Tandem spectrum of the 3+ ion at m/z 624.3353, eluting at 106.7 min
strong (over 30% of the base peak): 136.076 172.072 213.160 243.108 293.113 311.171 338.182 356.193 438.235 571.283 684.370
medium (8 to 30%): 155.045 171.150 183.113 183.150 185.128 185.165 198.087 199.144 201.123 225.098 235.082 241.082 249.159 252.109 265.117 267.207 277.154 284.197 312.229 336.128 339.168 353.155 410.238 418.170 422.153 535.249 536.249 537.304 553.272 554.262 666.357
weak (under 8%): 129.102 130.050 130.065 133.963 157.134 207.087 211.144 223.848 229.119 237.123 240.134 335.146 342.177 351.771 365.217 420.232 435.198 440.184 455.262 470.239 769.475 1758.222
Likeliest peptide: GNALVVIYEEVITNHSL
Certainty: 0.90
Mods: none
Elemental formula: C84H135N21O27
Calculated monoisotopic mass: 1869.9836 Da
Share of listed intensity explained: 74%
Cleavages seen: 7 of 16
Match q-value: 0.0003
From protein: Membrane protein NfeD2 N-terminal transmembrane domain-containing protein (BG04_2119, A0A0B6AJA9)
Protein positions: 161-177
Residues whose order the peaks leave open: G1-N2, V6-V11, N14-L17
Interpreted peaks:
136.076	imm. Y
155.045	b2-NH3
157.134	int AL-CO
171.150	int VV-CO
172.072	b2
185.128	int AL
185.165	int LV-CO
199.144	int VV
201.123	y2-H2O
213.160	int LV
225.098	b3-H2O
229.119	int EV
243.108	b3
249.159	int IY-CO
252.109	int NH
265.117	int YE-CO
277.154	int IY
284.197	int ALV
293.113	int YE
312.229	int LVV
335.146	int TNH-H2O
338.182	b4-H2O
339.168	b4-NH3
353.155	int TNH
356.193	b4
422.153	int YEE
438.235	b5-NH3
455.262	b5
470.239	y4
537.304	b6-NH3
553.272	y5-H2O
554.262	y5-NH3
571.283	y5
666.357	y6-H2O
684.370	y6

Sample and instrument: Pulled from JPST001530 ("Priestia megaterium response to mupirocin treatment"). The specimen is from Priestia megaterium NBRC 15308 = ATCC 14581. Recorded for this sample: strain: NBRC 15308 (ATCC 14581). The proteins had been digested by trypsin. Spectrometer: Q Exactive.